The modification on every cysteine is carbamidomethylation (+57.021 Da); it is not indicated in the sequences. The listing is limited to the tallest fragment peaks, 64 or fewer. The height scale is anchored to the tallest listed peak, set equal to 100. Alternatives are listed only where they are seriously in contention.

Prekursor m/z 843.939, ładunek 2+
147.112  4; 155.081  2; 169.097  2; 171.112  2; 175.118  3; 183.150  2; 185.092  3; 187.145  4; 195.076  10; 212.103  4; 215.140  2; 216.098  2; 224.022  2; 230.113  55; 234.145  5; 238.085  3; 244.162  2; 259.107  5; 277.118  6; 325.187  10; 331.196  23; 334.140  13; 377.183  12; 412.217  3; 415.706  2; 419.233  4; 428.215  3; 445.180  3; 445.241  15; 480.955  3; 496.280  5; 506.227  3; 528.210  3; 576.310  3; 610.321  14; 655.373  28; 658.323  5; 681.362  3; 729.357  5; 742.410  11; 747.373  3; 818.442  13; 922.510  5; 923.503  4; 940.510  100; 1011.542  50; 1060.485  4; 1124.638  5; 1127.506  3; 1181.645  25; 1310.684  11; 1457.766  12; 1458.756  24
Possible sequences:
#1 TQFEGLAPTSPINPSK (99%)
Molecular formula: C75H119N19O25 | Explained intensity: 81% | Cleavages seen: 12 of 15 | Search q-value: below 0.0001 | Protein: Outer membrane protein (B9G79_04065, A0A1Z3ND76) | Position in protein: 99-114
Peak labels:
y9: 940.510
b2: 230.113
y10: 1011.542
y6: 655.373
y12: 1181.645
y3: 331.196
y4: 445.241
internal PTSPIN: 610.321
internal FEG: 334.140
y14: 1457.766
b3: 377.183
y13: 1310.684
y7: 742.410
internal PIN: 325.187
internal FE: 277.118
b7-H2O: 729.357
y2: 234.145
y11: 1124.638
y9-H2O: 922.510
b6-H2O: 658.323
internal FE-H2O: 259.107
internal PTSPI: 496.280
y1: 147.112
b2-H2O: 212.103
y4-NH3: 428.215
b7: 747.373
b4: 506.227
internal SP: 185.092
internal SPIN: 412.217
internal AP: 169.097
internal GL: 171.112

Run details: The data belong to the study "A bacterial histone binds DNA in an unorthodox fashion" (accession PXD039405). The sample: organism: Bdellovibrio bacteriovorus; material: cells; extract: whole cell extract; method: Q Exactive, HCD, 120 min gradient. Cleavage enzyme: trypsin. Precursor fragmentation: HCD.